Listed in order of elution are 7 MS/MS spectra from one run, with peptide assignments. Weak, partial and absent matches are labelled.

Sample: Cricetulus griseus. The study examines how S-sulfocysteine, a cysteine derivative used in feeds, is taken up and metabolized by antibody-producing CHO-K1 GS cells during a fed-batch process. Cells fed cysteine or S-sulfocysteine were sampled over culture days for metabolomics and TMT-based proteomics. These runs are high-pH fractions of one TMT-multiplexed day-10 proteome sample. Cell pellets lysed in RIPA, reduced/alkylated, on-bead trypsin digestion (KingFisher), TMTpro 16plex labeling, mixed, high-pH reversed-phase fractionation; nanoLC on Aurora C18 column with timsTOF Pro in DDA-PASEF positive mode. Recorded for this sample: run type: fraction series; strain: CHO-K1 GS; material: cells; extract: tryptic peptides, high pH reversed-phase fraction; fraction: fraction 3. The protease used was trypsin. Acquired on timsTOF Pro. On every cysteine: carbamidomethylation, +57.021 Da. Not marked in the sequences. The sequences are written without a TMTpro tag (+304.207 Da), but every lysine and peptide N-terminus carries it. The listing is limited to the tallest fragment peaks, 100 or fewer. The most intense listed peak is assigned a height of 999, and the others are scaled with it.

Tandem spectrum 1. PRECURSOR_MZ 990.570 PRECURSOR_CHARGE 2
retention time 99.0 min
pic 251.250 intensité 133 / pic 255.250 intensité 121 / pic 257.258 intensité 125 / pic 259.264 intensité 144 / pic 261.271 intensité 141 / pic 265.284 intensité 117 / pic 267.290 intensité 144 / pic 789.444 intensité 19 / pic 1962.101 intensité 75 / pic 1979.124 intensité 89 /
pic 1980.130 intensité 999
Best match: NAEAVLQGQGLSGK
Certainty: 0.60
Other contenders: another sequence or form 0.40
Fragment matches: 789.444 is b(5); 1980.130 is p

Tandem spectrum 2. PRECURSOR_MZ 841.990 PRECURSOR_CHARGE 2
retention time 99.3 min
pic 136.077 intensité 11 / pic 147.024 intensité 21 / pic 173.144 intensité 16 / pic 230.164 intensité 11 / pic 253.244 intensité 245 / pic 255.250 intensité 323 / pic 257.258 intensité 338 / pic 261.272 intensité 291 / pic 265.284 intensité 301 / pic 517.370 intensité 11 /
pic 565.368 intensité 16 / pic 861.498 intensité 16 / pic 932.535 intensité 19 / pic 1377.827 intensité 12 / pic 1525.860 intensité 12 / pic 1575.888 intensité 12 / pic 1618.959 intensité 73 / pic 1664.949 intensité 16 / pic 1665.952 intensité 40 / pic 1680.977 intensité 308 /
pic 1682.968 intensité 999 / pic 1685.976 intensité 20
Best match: LVSQEAWNK
Certainty: 0.90
Other contenders: none in contention
Formula: C64[13C]14H125N15[15N]4O21
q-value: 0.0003
Fragment matches: 517.370 is b(2); 565.368 is y(2); 861.498 is b(5); 932.535 is b(6); 1682.968 is p

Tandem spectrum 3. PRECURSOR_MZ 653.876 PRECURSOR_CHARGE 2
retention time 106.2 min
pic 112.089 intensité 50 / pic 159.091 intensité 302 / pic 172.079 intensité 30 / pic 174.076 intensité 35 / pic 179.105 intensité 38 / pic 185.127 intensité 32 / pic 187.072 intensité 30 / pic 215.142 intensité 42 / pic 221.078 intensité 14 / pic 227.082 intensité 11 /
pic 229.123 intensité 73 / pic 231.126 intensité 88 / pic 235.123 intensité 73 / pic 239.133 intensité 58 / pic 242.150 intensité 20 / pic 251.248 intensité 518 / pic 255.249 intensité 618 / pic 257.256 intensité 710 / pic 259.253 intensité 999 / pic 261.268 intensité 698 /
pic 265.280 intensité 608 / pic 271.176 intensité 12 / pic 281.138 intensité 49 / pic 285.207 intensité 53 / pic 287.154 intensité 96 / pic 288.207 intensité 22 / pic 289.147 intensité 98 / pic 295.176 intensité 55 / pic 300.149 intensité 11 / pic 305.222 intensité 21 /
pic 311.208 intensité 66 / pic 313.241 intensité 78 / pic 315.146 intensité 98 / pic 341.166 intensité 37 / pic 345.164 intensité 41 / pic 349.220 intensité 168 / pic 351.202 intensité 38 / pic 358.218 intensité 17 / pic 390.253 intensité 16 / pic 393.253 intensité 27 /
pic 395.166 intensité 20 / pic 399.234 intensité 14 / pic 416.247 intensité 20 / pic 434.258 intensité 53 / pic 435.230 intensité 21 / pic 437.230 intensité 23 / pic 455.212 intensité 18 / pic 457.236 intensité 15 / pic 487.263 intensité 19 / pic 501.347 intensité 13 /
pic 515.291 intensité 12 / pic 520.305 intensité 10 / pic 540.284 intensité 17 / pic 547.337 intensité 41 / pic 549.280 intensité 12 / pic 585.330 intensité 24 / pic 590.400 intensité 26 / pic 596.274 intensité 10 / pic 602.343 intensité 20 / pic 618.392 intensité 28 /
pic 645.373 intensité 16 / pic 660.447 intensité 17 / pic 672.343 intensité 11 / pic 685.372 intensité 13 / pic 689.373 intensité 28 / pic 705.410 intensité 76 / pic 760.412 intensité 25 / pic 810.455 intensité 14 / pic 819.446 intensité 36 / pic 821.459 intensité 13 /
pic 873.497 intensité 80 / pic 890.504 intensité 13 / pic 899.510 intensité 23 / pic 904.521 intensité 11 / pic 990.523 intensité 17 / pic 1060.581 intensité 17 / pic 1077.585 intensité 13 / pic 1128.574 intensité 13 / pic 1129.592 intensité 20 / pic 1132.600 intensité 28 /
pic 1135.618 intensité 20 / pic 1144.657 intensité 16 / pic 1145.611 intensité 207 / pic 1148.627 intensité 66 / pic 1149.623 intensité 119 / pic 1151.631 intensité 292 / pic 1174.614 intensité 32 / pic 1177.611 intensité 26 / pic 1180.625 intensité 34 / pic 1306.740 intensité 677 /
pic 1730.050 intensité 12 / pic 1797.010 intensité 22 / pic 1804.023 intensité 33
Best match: ELASWGALR
Certainty: 0.90
Other contenders: none in contention
Formula: C53[13C]7H96N14[15N]2O16
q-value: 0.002
Fragment matches: 159.091 is imm W; 271.176 is y(2)-NH3; 288.207 is y(2); 399.234 is y(4)-NH3; 434.258 is b(1); 547.337 is b(2); 602.343 is y(5); 672.343 is y(6)-NH3; 689.373 is y(6); 705.410 is b(4); 760.412 is y(7); 873.497 is y(8); 1306.740 is p

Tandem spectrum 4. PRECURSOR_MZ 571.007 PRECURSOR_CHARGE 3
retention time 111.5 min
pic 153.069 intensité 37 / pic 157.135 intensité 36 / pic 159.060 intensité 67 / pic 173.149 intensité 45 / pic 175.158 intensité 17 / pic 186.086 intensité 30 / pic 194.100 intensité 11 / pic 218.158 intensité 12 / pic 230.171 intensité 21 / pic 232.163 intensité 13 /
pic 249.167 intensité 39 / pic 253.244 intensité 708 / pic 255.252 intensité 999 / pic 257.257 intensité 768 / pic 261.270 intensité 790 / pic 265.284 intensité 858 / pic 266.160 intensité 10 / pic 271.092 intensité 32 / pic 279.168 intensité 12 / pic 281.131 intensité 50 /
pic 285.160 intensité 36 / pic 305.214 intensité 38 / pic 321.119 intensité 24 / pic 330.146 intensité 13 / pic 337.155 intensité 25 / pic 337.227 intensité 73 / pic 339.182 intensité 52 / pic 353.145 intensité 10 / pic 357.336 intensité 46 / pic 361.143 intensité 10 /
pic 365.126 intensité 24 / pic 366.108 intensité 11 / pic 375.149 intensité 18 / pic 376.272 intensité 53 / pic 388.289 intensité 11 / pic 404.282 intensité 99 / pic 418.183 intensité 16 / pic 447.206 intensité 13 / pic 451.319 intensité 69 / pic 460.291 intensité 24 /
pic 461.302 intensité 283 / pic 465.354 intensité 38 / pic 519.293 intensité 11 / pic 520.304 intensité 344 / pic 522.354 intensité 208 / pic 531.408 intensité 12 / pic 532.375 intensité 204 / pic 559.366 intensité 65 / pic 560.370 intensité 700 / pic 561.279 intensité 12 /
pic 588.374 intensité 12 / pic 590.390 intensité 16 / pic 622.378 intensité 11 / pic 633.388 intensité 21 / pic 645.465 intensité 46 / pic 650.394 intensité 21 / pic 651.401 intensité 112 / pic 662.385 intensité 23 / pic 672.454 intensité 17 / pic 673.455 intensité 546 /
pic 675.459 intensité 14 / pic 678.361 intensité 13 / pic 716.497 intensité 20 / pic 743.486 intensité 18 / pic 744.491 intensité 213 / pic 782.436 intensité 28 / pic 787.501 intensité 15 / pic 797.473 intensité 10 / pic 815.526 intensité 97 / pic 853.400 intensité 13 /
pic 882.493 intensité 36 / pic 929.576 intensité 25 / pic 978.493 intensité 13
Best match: VGVLAANMEAK
Certainty: 0.99
Other contenders: none in contention
Formula: C63[13C]14H133N15[15N]4O21S
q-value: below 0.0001
Fragment matches: 305.214 is cleaved tag; 404.282 is b(1); 451.319 is y(1); 461.302 is b(2); 522.354 is y(2); 532.375 is a(3); 560.370 is b(3); 633.388 is y(3)-H2O; 651.401 is y(3); 673.455 is b(4); 716.497 is a(5); 744.491 is b(5); 782.436 is y(4); 815.526 is b(6); 929.576 is b(7)

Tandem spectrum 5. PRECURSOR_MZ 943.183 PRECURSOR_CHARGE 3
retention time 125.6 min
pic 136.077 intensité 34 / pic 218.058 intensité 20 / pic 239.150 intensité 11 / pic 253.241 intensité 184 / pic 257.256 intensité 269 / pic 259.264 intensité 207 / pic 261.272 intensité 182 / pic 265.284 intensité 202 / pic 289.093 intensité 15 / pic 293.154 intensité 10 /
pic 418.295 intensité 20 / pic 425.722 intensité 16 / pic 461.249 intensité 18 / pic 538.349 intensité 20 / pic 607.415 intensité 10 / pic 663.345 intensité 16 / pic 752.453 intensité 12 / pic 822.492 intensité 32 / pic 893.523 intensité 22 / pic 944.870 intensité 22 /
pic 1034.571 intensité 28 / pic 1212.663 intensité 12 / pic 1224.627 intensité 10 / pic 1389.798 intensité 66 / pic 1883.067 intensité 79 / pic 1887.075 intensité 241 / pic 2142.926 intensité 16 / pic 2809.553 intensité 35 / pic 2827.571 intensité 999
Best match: VAASCGAIQYIPTELDQVRK
Certainty: 0.60
Other contenders: another sequence or form 0.40
Fragment matches: 136.077 is imm Y; 607.415 is y(2); 1034.571 is b(8); 1212.663 is y(19) 2+; 1389.798 is y(9); 2827.571 is p

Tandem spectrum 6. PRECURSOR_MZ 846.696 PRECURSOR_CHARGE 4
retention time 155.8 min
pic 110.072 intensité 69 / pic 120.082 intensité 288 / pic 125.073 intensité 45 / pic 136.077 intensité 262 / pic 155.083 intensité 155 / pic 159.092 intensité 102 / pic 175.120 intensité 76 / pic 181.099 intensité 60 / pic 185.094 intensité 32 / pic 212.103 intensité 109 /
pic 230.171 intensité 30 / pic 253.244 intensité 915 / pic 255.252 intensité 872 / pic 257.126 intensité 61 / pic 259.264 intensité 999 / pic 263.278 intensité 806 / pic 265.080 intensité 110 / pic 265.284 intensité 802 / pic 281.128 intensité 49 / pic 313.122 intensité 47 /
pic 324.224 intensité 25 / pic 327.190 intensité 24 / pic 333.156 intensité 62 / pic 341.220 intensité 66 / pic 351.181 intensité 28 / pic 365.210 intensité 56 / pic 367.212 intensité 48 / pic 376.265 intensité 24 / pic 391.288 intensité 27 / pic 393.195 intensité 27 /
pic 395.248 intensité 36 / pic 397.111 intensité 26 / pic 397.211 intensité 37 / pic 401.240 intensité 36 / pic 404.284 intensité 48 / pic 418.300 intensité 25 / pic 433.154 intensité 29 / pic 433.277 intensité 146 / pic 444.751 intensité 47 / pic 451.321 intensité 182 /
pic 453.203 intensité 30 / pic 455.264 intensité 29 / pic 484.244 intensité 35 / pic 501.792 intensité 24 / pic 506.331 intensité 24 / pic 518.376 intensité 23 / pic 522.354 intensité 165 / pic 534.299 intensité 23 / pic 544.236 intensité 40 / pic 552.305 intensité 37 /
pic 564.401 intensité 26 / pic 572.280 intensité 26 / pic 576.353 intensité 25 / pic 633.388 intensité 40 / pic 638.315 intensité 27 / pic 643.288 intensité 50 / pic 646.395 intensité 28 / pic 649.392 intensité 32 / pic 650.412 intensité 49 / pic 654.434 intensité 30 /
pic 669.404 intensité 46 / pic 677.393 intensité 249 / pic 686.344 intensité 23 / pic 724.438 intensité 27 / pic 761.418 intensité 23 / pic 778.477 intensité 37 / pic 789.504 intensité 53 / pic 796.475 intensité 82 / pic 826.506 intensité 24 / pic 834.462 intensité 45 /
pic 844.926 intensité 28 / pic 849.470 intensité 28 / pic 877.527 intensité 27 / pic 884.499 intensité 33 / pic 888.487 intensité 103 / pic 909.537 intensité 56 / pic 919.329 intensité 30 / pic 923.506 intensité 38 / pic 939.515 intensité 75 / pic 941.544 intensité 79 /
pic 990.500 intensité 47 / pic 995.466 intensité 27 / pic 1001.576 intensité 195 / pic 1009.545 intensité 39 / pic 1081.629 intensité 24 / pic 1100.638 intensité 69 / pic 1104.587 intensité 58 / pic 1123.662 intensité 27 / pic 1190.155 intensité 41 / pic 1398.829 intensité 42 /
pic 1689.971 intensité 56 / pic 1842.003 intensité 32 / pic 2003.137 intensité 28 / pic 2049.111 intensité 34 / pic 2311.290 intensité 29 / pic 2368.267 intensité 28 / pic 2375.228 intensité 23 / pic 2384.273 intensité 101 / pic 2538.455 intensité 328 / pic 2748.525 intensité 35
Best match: QPFPNIVQLGLCEPETSEVYQQAK
Certainty: 0.90
Other contenders: none in contention
Formula: C139[13C]14H241N33[15N]4O46S
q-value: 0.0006
Fragment matches: 120.082 is imm F; 136.077 is imm Y; 433.277 is b(1); 451.321 is y(1); 522.354 is y(2); 633.388 is y(3)-NH3; 649.392 is a(3); 650.412 is y(3); 677.393 is b(3); 778.477 is y(4); 888.487 is b(5); 941.544 is y(5); 1001.576 is b(6); 1100.638 is b(7); 1398.829 is b(10)

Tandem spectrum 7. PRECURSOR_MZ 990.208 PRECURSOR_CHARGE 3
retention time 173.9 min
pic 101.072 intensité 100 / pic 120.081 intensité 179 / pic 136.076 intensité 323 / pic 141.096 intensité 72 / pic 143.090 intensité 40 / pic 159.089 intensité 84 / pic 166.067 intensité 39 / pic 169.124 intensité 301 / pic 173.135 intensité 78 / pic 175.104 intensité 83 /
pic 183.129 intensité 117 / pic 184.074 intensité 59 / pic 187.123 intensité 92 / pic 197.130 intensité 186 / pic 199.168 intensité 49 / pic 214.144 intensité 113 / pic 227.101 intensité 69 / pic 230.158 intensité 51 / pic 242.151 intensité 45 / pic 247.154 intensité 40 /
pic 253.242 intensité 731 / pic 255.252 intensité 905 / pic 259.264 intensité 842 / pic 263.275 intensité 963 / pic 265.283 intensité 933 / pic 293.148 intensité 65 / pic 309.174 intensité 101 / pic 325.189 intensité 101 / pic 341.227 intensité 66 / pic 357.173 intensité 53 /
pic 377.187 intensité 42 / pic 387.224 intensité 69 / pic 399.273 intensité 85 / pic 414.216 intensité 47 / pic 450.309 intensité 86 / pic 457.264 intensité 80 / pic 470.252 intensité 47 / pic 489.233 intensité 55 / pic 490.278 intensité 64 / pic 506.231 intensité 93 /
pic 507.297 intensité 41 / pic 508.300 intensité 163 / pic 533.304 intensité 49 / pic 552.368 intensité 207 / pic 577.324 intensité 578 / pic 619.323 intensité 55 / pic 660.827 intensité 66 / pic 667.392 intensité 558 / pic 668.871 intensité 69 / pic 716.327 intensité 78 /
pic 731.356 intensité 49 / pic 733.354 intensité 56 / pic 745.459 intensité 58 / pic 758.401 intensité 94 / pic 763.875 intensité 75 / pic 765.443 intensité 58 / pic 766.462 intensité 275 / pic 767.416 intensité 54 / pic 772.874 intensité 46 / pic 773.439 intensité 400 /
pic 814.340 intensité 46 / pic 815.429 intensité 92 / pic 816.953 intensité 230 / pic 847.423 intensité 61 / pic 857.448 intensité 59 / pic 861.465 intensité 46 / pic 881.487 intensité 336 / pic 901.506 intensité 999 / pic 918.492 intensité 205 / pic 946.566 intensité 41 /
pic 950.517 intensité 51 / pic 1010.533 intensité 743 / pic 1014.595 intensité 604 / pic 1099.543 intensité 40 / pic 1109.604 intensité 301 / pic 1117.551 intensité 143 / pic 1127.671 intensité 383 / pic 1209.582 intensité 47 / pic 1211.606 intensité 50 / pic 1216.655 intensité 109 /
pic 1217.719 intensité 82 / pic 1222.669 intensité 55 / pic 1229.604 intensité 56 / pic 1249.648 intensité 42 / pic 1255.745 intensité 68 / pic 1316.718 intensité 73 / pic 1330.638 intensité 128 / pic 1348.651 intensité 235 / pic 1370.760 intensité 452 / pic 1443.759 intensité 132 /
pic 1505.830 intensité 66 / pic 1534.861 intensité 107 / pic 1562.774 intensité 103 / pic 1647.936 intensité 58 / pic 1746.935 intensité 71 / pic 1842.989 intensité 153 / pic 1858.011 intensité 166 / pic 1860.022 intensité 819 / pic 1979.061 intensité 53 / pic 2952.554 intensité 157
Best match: NSAPVQILQDYVNLVEDVDTK
Certainty: 0.99
Other contenders: none in contention
Formula: C119[13C]14H216N28[15N]4O43
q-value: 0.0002
Fragment matches: 101.072 is imm Q; 136.076 is imm Y; 197.130 is internal PV; 242.151 is internal QI; 325.189 is internal PVQ; 552.368 is y(2); 577.324 is b(3); 667.392 is y(3); 668.871 is y(9) 2+; 766.462 is y(4); 773.439 is b(5); 857.448 is y(12) 2+; 881.487 is y(5); 901.506 is b(6); 1010.533 is y(6); 1014.595 is b(7); 1109.604 is y(7); 1127.671 is b(8); 1222.669 is y(8); 1255.745 is b(9); 1370.760 is b(10); 1746.935 is b(13); 1842.989 is b(14)-NH3; 1860.022 is b(14)